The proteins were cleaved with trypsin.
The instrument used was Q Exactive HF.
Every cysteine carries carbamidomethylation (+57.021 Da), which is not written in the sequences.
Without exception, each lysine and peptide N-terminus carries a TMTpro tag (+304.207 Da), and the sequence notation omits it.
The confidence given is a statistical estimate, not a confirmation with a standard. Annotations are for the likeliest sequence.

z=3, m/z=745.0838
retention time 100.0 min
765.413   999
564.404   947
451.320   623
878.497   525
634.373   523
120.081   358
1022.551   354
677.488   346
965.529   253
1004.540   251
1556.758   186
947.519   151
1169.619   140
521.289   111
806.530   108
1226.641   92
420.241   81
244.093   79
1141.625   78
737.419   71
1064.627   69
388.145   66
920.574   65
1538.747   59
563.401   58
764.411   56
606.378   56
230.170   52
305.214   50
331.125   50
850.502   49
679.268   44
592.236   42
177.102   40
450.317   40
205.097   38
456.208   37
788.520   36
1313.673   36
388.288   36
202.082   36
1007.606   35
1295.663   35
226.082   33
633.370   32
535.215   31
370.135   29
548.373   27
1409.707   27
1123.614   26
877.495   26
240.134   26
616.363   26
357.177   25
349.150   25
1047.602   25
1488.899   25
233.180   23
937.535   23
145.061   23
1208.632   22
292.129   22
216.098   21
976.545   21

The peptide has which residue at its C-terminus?
K (lysine).

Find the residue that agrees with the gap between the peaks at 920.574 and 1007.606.
The gap equals 87.032 and corresponds to serine (S), which has a residue mass of 87.032.

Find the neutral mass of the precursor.
In daltons, 2232.230, from (m/z − 1.00728) × 3.

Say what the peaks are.
| m/z | ion |
|---|---|
| 451.320 | y1 +K |
| 564.404 | y2 +L |
| 677.488 | y3 +I |
| 806.530 | y4 +E |
| 920.574 | y5 +N |
| 1007.606 | y6 +S |
| 1064.627 | y7 +G |
| 420.241 | b1 +D |
| 521.289 | b2 +T |
| 634.373 | b3 +L |
| 765.413 | b4 +M |
| 878.497 | b5 +L |
| 965.529 | b6 +S |
| 1022.551 | b7 +G |
| 1169.619 | b8 +F |
| 1226.641 | b9 +G |
| 1313.673 | b10 +S |
| 1556.758 | b12 +NE |
| 788.520 | y4-18 |
| 1047.602 | y7-17 |
| 616.363 | b3-18 |
| 947.519 | b6-18 |
| 1004.540 | b7-18 |
| 1208.632 | b9-18 |
| 1295.663 | b10-18 |
| 1409.707 | b11-18 |
| 1538.747 | b12-18 |
| 606.378 | a3 |
| 737.419 | a4 |
| 850.502 | a5 |
| 937.535 | a6 |
| 1141.625 | a8 |
| 145.061 | int SG |
| 177.102 | int GF-28 |
| 202.082 | int SN |
| 205.097 | int GF |
| 216.098 | int NE-28 |
| 226.082 | int NE-18 |
| 244.093 | int NE |
| 292.129 | int SGF |
| 331.125 | int SNE |
| 349.150 | int SGFG |
| 357.177 | int NEI |
| 388.145 | int GSNE |
| 120.081 | imm(F) |
| 305.214 | cleaved tag |

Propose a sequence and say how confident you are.
DTLMLSGFGSNEILK, 99%

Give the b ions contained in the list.
b1, b2, b3, b4, b5, b6, b7, b8, b9, b10 and b12.

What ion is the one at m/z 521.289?
m/z 521.289 corresponds to b2, i.e. the first 2 residues (DT), charge 1+.